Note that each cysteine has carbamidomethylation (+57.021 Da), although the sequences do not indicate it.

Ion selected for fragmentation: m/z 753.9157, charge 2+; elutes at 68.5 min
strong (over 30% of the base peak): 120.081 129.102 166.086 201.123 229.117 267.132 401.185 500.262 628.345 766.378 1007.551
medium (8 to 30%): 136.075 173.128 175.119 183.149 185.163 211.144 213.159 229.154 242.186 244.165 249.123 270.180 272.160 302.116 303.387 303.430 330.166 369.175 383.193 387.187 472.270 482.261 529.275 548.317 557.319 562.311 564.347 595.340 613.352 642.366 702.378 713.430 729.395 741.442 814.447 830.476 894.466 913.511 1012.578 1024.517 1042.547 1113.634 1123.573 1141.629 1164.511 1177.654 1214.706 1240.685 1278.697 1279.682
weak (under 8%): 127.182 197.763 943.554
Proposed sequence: VETGILKPGM(+15.99)VVTF
Certainty: leaning, 70%
Competing matches: VETGILKP(+15.99)GMVVTF, doubtful, 25%
The site of the modification is ambiguous.
Ions assigned for the first candidate: 120.081 = Imm-F, 166.086 = y1, 201.123 = a2, 229.117 = b2, 242.186 = LK internal, 249.123 = y2-H2O, 267.132 = y2, 272.160 = TGI internal, 302.116 = PGM(+15.99) internal, 330.166 = b3, 369.175 = b4-H2O, 387.187 = b4, 401.185 = PGM(+15.99)V internal, 472.270 = a5, 482.261 = b5-H2O, 500.262 = b5, 562.311 = b11-H2O++, 595.340 = b6-H2O, 613.352 = b6, 702.378 = y7-CH4SO, 741.442 = b7, 766.378 = y7, 830.476 = y8-CH4SO, 894.466 = y8, 943.554 = y9-CH4SO, 1007.551 = y9, 1042.547 = b10, 1141.629 = b11, 1177.654 = y11, 1214.706 = y12-CH4SO, 1240.685 = b12, 1278.697 = y12

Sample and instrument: Protein cleavage by trypsin. Method used for fragmentation: HCD.